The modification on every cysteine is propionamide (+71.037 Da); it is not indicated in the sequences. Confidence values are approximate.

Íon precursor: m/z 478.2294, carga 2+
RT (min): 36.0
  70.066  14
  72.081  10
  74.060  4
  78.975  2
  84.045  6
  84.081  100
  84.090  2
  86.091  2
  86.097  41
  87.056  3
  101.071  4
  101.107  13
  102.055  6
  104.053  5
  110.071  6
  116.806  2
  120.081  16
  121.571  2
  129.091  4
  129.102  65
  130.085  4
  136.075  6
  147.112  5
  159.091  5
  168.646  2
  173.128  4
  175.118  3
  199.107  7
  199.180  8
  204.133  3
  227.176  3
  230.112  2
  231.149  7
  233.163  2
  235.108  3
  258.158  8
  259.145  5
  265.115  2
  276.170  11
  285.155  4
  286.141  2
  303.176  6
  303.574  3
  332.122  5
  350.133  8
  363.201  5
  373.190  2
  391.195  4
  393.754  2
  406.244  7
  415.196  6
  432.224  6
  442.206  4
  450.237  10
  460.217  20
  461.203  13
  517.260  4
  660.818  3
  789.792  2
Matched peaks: 84.081 is immonium K-NH3; 101.107 is a1; 276.170 is y2; 450.237 is y4; 258.158 is y2-H2O; 102.055 is immonium E; 84.045 is immonium E-H2O; 432.224 is y4-H2O; 363.201 is y3; 259.145 is y2-NH3; 104.053 is immonium M; 74.060 is immonium T; 175.118 is y1
Candidate sequences:
1. KETM(+15.99)SSTR	90%
Modifications: oxidation on M4; Calculated mass: 954.4440 Da; Error: +0.2 ppm; Share of listed intensity explained: 35%; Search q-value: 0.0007; Protein match: protein-tyrosine-phosphatase (PTPRM, E1BPU9); Species: Bos taurus

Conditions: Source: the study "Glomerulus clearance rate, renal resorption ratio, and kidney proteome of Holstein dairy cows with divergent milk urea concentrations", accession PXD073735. Sample source (organism): Bos taurus. Sample conditions: strain: German Holstein; material: kidney cortex and medulla; medium: total mixed ration, 15% crude protein. Digestion protease: trypsin. Spectra from Q Exactive HF.